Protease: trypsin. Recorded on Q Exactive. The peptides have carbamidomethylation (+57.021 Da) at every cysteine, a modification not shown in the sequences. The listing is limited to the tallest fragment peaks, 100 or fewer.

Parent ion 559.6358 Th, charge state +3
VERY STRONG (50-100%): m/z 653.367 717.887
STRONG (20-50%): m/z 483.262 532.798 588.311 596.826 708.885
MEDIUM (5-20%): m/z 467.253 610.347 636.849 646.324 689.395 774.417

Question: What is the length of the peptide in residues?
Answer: Length: 13 residues.

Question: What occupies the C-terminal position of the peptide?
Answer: R = arginine.

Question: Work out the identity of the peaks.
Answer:
- 467.253: b4-H2O
- 483.262: y7^2
- 532.798: y8^2
- 588.311: y9-NH3^2
- 596.826: y9^2
- 653.367: y10^2
- 708.885: y11-H2O^2
- 717.887: y11^2

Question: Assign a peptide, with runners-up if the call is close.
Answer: EIELQVTERFKER
Assignment confidence: firm, 99%

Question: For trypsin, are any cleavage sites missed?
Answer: The peptide has 2, after R9 and K11.